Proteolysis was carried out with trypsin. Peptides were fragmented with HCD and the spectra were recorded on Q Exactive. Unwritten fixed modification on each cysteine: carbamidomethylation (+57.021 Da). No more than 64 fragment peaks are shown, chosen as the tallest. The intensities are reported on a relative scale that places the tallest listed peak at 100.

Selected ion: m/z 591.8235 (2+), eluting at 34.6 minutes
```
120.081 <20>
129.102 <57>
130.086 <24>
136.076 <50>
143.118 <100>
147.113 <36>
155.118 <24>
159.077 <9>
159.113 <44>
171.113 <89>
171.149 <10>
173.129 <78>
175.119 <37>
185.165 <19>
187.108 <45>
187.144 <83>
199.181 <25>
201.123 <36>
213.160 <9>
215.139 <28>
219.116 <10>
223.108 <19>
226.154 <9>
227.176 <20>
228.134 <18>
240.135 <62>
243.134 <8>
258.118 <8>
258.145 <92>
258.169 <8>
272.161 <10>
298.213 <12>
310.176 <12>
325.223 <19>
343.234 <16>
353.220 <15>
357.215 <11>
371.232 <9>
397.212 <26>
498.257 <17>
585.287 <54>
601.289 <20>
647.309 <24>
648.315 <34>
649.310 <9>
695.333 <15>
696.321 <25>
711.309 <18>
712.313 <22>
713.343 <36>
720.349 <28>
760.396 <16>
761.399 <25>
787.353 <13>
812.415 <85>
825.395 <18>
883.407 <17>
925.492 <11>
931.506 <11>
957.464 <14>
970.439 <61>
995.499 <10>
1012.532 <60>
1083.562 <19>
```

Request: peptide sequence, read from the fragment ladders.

Taking the precursor at m/z 591.8235 with its charge of 2+, we get a neutral mass of 1181.632 Da.

Series: y; read from: C-terminus; start: water plus a proton (19.018):
y1 147.113: +128.095 = K
y2 310.176: +163.063 = Y
y3 397.212: +87.036 = S
y4 498.257: +101.045 = T
y5 585.287: +87.030 = S
y6 713.343: +128.056 = Q
y7 812.415: +99.072 = V
y8 925.492: +113.077 = L/I
y9 1012.532: +87.040 = S
y10 1083.562: +71.030 = A
Subtract the last y ion from the whole peptide (MH+): 99.08 = V

b series | from N-terminus | start H+ (1.007):
b2 171.113: +170.106 = a mass that would fit A + V, or G + L/I
b3 258.145: +87.032 = S
b4 371.232: +113.087 = L/I

The matched peptide is VASIVQSTSYK, calculated mass 1181.629 Da. The mass differences alone cannot distinguish L from I.

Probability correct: 99%
Annotated peaks: y1 (147.11); y2 (310.18); y3 (397.21); y4 (498.26); y5 (585.29); y6 (713.34); y7 (812.42); y8 (925.49); y9 (1012.53); y10 (1083.56); b2 (171.11); b3 (258.15); b4 (371.23); y1-H2O (129.10); y1-NH3 (130.09); y6-H2O (695.33); y6-NH3 (696.32); y9-NH3 (995.50); b3-H2O (240.14); b4-H2O (353.22); a2 (143.12); a4 (343.23); int AS (159.08); int SI-CO (173.13); int IV-CO (185.17); int SI (201.12); int IV (213.16); int VQ (228.13); int ASI (272.16); imm Y (136.08)